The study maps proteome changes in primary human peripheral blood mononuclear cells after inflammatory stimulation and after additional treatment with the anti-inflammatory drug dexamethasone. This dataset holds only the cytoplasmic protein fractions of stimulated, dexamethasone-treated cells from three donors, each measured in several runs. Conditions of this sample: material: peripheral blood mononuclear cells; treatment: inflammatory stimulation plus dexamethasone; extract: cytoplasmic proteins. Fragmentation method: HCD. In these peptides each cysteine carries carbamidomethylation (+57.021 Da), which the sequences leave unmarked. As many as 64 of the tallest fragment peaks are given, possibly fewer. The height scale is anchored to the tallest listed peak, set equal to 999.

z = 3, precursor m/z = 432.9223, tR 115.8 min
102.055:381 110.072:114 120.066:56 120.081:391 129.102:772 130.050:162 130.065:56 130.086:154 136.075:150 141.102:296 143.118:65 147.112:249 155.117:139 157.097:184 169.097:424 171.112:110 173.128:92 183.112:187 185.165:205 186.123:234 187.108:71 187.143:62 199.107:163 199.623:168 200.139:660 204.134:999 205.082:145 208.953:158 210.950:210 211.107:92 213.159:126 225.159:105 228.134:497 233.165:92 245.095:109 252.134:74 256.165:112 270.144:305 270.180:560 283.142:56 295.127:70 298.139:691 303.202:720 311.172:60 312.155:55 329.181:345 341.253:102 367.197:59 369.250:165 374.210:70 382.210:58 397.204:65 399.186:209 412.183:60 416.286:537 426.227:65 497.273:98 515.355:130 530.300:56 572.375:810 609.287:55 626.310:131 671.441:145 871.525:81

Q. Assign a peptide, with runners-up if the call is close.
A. NITPAEVGVLVGK, 0.99

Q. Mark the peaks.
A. 102.055 [imm(E)] | 129.102 [y1-H2O] | 130.086 [y1-NH3] | 141.102 [internal PA-CO] | 147.112 [y1] | 157.097 [internal VG] | 169.097 [internal PA] | 171.112 [internal TP-CO] | 185.165 [internal VL-CO] | 186.123 [y2-H2O] | 187.108 [y2-NH3] | 199.107 [internal TP] | 200.139 [a2] | 204.134 [y2] | 211.107 [b2-NH3] | 213.159 [internal VL] | 228.134 [b2] | 252.134 [internal TPA-H2O] | 256.165 [internal VGV] | 270.144 [internal TPA] | 270.180 [internal GVL] | 298.139 [internal PAE] | 303.202 [y3] | 311.172 [b3-H2O] | 312.155 [b3-NH3] | 329.181 [b3] | 369.250 [internal VGVL] | 397.204 [internal PAEV] | 399.186 [internal TPAE] | 416.286 [y4] | 497.273 [b5] | 515.355 [y5] | 572.375 [y6] | 609.287 [b6-NH3] | 626.310 [b6] | 671.441 [y7] | 871.525 [y9]

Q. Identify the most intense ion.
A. The ion y2 accounts for m/z 204.134: the last 2 residues (GK), charge 1+.